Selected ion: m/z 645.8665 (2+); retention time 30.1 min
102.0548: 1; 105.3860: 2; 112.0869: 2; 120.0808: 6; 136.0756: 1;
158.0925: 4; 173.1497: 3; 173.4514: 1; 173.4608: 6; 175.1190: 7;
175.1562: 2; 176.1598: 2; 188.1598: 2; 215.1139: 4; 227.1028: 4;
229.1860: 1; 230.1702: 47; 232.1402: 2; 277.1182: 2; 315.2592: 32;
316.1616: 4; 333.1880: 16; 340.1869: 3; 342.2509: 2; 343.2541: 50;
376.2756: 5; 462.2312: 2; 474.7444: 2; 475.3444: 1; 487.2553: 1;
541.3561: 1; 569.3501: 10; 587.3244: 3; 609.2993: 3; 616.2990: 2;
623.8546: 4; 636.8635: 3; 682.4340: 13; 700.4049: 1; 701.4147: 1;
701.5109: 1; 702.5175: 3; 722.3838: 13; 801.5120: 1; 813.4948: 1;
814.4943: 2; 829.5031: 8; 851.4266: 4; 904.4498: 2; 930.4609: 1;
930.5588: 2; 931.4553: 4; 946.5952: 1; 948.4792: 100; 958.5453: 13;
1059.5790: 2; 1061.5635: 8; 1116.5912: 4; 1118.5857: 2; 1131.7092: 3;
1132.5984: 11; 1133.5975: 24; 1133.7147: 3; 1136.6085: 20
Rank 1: [TMT6plex]-LPELFETGR (confidence 99%)
From protein: Immunoglobulin-binding protein 1 (IGBP1, P78318); Position in protein: 12-20; Taxon: Homo sapiens; Residues the ladder does not order: none
Peak assignments: 102.0548 -> imm E; 112.0869 -> imm R-NH3; 120.0808 -> imm F; 158.0925 -> y1-NH3+; 175.1190 -> y1+; 215.1139 -> y2-NH3+; 227.1028 -> internal-PE; 230.1702 -> tag ion; 232.1402 -> y2+; 277.1182 -> internal-FE; 315.2592 -> a1+; 316.1616 -> y3-NH3+; 333.1880 -> y3+; 340.1869 -> internal-PEL; 343.2541 -> b1+; 462.2312 -> y4+; 474.7444 -> y8++; 487.2553 -> internal-PELF; 541.3561 -> a3+; 569.3501 -> b3+; 609.2993 -> y5+; 616.2990 -> internal-PELFE; 636.8635 -> precursor-H2O++; 682.4340 -> b4+; 722.3838 -> y6+; 801.5120 -> a5+; 829.5031 -> b5+; 851.4266 -> y7+; 930.4609 -> y8-H2O+; 931.4553 -> y8-NH3+; 948.4792 -> y8+; 958.5453 -> b6+

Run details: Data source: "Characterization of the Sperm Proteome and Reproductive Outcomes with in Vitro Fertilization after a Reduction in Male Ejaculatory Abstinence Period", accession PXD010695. In terms of species, the sample is from Homo sapiens. Recorded for this sample: material: sperm from semen; clinical group: normal. Enzymatic digestion was performed using trypsin. Instrument used: Orbitrap Fusion. Fragmentation used: HCD.